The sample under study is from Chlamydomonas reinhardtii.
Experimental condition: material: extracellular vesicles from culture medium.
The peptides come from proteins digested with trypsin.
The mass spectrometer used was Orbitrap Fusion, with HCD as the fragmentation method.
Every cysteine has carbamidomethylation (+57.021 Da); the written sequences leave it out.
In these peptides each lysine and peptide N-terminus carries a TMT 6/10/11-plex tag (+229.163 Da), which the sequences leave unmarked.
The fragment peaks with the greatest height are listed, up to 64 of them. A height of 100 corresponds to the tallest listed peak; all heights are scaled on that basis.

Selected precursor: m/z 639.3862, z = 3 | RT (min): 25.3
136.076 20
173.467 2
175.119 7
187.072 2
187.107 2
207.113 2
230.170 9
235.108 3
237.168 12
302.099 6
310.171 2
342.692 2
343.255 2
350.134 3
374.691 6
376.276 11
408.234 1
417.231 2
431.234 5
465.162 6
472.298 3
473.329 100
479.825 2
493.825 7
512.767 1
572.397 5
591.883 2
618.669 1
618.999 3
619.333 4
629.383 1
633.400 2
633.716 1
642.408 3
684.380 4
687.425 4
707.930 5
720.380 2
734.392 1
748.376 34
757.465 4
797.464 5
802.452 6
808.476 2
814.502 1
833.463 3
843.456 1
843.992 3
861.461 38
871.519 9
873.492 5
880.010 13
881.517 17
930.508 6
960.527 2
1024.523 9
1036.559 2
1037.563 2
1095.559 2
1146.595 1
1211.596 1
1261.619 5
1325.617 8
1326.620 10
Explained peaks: 175.119 = y(1) +R, 734.392 = y(6), 833.463 = y(7) +V, 417.231 = y(7)++, 930.508 = y(8) +P, 808.476 = y(12)++, 629.383 = b(4), 493.825 = b(5)++ +K, 591.883 = b(7)++ +PV, 642.408 = b(8)++ +T, 707.930 = b(9)++ +M, 757.465 = b(10)++ +V, 871.519 = b(12)++ +LD, 633.400 = b(8)-H2O++, 473.329 = a(3), 633.716 = precursor-NH3+++, 431.234 = VTMV internal, 230.170 = intact tag
Assignment: ASIQKPVTMVLDR (prob. 99%)
Chemical formula: C79[13C]8H152N20[15N]2O23S | Share of listed intensity explained: 38% | Bond coverage: 9 of 12 | Organism: Chlamydomonas reinhardtii